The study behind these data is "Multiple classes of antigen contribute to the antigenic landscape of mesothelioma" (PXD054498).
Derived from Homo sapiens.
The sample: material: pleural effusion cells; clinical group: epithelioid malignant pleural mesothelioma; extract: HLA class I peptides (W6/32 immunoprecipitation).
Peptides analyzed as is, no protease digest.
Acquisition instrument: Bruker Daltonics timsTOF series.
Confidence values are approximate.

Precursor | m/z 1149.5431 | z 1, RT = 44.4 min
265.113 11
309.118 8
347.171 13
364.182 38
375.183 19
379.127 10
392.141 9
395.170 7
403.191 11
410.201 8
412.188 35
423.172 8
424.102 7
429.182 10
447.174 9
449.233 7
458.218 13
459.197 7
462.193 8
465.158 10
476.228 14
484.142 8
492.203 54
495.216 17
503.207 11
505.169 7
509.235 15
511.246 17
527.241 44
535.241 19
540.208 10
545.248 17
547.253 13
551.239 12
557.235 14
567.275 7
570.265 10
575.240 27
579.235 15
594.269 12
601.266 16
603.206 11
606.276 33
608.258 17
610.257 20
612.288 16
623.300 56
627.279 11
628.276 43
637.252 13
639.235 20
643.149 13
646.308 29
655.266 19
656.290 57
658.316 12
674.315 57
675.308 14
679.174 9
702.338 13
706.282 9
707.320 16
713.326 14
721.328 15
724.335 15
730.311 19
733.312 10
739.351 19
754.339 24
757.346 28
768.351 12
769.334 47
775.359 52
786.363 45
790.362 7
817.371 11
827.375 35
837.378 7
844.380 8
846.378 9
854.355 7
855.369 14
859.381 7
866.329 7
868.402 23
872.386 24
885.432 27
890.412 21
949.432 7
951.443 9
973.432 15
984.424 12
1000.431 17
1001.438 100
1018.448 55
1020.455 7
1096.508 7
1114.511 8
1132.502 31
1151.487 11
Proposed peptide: TYVYFTNEL
Est. probability: 0.99
Also possible: none found
Modifications: none
Mass error: -2.8 ppm
Cleavages seen: 6 of 8
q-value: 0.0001
Protein match: Tumor necrosis factor ligand superfamily member 10 (TNFSF10, P50591)
Order not fixed by the main ion series: T1-Y2, N7-E8
Ions assigned: 1001.44 -> b(8)-NH3; 674.32 -> b(5); 656.29 -> b(5)-H2O; 623.30 -> y(5); 1018.45 -> b(8); 492.20 -> internal-FTNE; 775.36 -> b(6); 769.33 -> y(6)-NH3; 786.36 -> y(6); 527.24 -> b(4); 364.18 -> b(3); 412.19 -> internal-YFT; 606.28 -> y(5)-NH3; 1132.50 -> parent-NH3; 646.31 -> a(5); 757.35 -> b(6)-H2O; 885.43 -> y(7); 872.39 -> b(7)-NH3; 868.40 -> y(7)-NH3; 375.18 -> y(3); 511.25 -> internal-VYFT; 1000.43 -> b(8)-H2O; 509.24 -> b(4)-H2O; 675.31 -> b(5) isotope; 476.23 -> y(4); 458.22 -> y(4)-H2O; 768.35 -> y(6)-H2O; 265.11 -> b(2); 410.20 -> internal-VYF; 459.20 -> y(4)-NH3